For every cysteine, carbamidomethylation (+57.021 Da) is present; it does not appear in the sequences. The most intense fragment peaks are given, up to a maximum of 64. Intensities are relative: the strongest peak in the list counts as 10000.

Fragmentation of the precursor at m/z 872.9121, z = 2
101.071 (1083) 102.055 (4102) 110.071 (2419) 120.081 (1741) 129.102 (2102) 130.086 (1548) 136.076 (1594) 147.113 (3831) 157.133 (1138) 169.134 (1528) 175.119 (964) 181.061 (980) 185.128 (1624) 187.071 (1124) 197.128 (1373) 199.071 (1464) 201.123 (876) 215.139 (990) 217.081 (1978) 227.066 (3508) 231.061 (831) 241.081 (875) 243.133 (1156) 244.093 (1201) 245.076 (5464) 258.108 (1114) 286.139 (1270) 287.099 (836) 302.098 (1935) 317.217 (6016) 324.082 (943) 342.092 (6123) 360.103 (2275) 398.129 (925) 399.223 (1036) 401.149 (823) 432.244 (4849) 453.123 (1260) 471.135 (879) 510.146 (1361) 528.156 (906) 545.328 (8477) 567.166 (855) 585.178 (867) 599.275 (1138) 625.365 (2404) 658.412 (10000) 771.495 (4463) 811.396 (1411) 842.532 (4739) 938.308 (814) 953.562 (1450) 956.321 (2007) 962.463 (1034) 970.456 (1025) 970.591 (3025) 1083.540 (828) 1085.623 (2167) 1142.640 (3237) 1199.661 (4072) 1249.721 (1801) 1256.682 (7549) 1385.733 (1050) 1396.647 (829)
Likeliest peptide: EDDEGGGDQAIILDGIK (confident)
Elemental formula: C72H117N19O31 | Theoretical neutral mass: 1743.8163 Da | Precursor mass error: -3.8 ppm | Bonds covered: 14 of 16 | Source protein: Exosome complex component RRP45 (EXOSC9, Q06265) | Residues the ladder does not order: E1-D2, G15-I16
Peak assignments:
ion	m/z
y_1	147.113
y_3	317.217
y_4	432.244
y_5	545.328
y_6	658.412
y_7	771.495
y_8	842.532
y_9	970.591
y_10	1085.623
y_11	1142.640
y_12	1199.661
y_13	1256.682
y_14	1385.733
b_2	245.076
b_3	360.103
y_1-H2O	129.102
y_1-NH3	130.086
y_9-NH3	953.562
b_2-H2O	227.066
b_3-H2O	342.092
b_4-H2O	471.135
b_5-H2O	528.156
b_6-H2O	585.178
b_10-H2O	956.321
a_1	102.055
a_2	217.081
int AI-CO	157.133
int AI	185.128
int EG	187.071
int DD	231.061
int DQ	244.093
int LDG	286.139
int GGGD	287.099
int DEG	302.098
int ILDG	399.223
Imm-Q	101.071

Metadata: The sample analysed here came from Homo sapiens. Recorded for this sample: strain: HEK293; material: cells; extract: total proteome; method: SILAC labelling; fraction: 06. Enzyme: trypsin. Note that fragmentation was by HCD.